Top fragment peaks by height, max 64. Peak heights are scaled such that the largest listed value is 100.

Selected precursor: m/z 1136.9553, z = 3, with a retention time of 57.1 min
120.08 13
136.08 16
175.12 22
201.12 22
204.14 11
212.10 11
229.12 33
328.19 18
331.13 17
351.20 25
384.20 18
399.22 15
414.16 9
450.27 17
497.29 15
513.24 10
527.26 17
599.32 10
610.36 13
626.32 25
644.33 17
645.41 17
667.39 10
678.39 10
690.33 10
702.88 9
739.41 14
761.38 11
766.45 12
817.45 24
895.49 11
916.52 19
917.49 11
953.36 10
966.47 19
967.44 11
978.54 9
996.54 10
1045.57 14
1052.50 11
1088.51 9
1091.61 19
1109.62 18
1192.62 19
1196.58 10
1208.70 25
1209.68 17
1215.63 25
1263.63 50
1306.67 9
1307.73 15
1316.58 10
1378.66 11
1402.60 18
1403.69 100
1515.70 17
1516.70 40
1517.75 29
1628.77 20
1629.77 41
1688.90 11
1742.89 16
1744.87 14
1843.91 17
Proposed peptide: VFHLLGVETLVVTNAAGGLNPNFEVGDIMLIR
Assignment confidence: 99%
Formula: C155H250N40O44S
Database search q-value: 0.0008
Order not shown by the fragments: V1-H3, V12-A16, G17-L19, N20-P21, G26-D27, I28-I31
Peak assignments:
120.08 13 imm F
136.08 16 none
175.12 22 y1
201.12 22 none
204.14 11 none
212.10 11 none
229.12 33 none
328.19 18 none
331.13 17 none
351.20 25 none
384.20 18 b3
399.22 15 none
414.16 9 none
450.27 17 none
497.29 15 b4
513.24 10 none
527.26 17 none
599.32 10 none
610.36 13 b5
626.32 25 none
644.33 17 none
645.41 17 y5
667.39 10 b6
678.39 10 none
690.33 10 none
702.88 9 none
739.41 14 none
761.38 11 none
766.45 12 b7
817.45 24 y7
895.49 11 b8
916.52 19 y8
917.49 11 none
953.36 10 none
966.47 19 none
967.44 11 none
978.54 9 b9-H2O
996.54 10 b9
1045.57 14 y9
1052.50 11 none
1088.51 9 none
1091.61 19 b10-H2O
1109.62 18 b10
1192.62 19 y10
1196.58 10 none
1208.70 25 b11
1209.68 17 none
1215.63 25 none
1263.63 50 none
1306.67 9 y11
1307.73 15 none
1316.58 10 none
1378.66 11 none
1402.60 18 none
1403.69 100 none
1515.70 17 none
1516.70 40 none
1517.75 29 y13
1628.77 20 none
1629.77 41 none
1688.90 11 none
1742.89 16 none
1744.87 14 y16
1843.91 17 none

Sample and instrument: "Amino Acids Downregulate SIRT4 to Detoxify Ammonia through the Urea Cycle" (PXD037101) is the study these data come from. Sample species: Mus musculus. The study asks how amino acids regulate ammonia removal and shows that SIRT4 removes lysine carbamylation from ornithine transcarbamylase (OTC K307) to inactivate it. These two runs are carbamyl-lysine-enriched peptide analyses of mouse liver, used to screen for carbamylated proteins. The sample: material: liver; extract: carbamyl-lysine peptide immunoenrichment. Digest: trypsin. Spectra were recorded on Orbitrap Fusion Lumos using HCD fragmentation.